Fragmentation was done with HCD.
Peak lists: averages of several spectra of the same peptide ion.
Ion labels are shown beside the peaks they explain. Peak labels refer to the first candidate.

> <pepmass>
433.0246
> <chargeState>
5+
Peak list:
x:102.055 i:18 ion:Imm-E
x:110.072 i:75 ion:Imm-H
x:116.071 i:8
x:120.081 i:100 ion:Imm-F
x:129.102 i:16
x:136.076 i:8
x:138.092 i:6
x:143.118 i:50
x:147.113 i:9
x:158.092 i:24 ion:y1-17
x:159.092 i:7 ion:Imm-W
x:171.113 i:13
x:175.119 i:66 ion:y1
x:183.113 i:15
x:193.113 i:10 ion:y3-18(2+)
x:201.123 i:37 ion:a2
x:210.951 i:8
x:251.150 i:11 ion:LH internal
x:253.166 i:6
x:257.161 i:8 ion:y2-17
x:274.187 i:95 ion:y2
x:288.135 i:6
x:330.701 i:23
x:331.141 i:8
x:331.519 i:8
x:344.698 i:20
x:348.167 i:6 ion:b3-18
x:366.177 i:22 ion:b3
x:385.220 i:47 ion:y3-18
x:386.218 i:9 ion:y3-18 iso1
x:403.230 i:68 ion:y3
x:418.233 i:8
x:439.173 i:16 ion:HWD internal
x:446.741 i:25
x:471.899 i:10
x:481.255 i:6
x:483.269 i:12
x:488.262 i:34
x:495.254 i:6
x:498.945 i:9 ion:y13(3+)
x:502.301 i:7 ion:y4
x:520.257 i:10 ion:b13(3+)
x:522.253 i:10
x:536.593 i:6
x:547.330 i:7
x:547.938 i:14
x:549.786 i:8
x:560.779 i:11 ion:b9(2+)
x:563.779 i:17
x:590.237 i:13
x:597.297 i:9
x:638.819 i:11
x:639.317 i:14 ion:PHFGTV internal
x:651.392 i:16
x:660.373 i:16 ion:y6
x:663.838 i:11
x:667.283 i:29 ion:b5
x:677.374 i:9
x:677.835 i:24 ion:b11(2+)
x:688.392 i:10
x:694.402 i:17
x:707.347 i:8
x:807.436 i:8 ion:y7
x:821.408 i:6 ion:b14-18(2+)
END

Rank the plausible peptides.
DLHWDIRPSPHFGTVEVR - 99%